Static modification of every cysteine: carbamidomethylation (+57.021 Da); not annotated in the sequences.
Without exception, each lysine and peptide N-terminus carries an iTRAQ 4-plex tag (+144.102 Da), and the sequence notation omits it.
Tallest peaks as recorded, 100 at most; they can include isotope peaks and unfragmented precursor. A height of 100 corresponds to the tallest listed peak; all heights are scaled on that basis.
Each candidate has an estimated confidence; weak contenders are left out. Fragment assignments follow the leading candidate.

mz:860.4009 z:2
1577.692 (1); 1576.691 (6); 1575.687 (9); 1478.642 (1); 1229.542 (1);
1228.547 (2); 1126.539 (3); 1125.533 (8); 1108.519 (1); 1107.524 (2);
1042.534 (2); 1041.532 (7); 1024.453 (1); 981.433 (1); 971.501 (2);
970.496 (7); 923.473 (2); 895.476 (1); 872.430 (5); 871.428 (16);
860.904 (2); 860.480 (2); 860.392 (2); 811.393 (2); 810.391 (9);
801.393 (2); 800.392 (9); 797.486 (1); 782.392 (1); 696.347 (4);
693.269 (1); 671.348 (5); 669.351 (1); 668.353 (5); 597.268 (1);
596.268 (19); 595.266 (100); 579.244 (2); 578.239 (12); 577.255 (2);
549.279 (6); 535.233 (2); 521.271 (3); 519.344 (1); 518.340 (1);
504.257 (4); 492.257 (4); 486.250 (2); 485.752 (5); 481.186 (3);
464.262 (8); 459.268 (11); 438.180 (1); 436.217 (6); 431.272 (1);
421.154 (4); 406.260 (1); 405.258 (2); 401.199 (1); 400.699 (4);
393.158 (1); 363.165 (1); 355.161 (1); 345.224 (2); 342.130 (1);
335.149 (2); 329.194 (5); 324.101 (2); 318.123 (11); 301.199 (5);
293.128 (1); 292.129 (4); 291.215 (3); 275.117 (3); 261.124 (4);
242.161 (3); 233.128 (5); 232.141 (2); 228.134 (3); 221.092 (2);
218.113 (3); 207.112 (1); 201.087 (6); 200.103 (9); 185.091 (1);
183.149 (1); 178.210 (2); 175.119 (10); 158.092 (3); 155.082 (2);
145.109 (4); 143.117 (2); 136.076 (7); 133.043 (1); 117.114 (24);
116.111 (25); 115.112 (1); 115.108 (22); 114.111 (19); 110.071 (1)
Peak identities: y1+ +R = 175.119 | y2+ +C = 335.149 | y4+ +PY = 595.266 | y8+ = 1024.453 | y10+ +GF = 1228.547 | y12+ +SY = 1478.642 | b1+ +P = 242.161 | b2+ +S = 329.194 | b3+ +Y = 492.257 | b4+ +G = 549.279 | b5+ +F = 696.347 | b6+ +N = 810.391 | b7+ +L = 923.473 | b9+ +SD = 1125.533 | y1-NH3+ = 158.092 | y2-NH3+ = 318.123 | y3-NH3+ = 481.186 | y4-NH3+ = 578.239 | y5-NH3+ = 693.269 | y9-H2O++ = 577.255 | b9-H2O+ = 1107.524 | a2+ = 301.199 | a3+ = 464.262 | a5+ = 668.353 | a6+ = 782.392 | a7+ = 895.476 | internal-YG = 221.092 | internal-NL = 228.134 | internal-PY-CO = 233.128 | internal-PY = 261.124 | internal-YC = 324.101 | internal-PYC = 421.154 | immonium C(cam) = 133.043 | immonium Y = 136.076 | whole tag = 145.109 | reporter ion = 114.111 | reporter ion = 115.108 | reporter ion = 115.112 | reporter ion = 116.111 | reporter ion = 117.114 | y4-NH3+ iso1 = 579.244 | y4+ iso1 = 596.268 | y4+ iso2 = 597.268 | a5+ iso1 = 669.351 | b6+ iso1 = 811.393 | b9-H2O+ iso1 = 1108.519 | b9+ iso1 = 1126.539 | y10+ iso1 = 1229.542
Hits: {"PSYGFNLSDPYCR": 0.99}
PTMs: only the fixed ones | Chemical formula: C74[13C]3H110N19[15N]O23S | Backbone bonds with an ion: 10 of 12 | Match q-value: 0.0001 | Stretches of unproven order: S8-D9, P10-Y11

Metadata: Taxon: Mus musculus. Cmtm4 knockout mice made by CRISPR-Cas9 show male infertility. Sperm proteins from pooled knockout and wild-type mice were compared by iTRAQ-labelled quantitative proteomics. Experimental condition: material: sperm; itraq mix: Cmtm4 knockout and wild type. Proteolytic enzyme: trypsin. Data were collected on Q Exactive.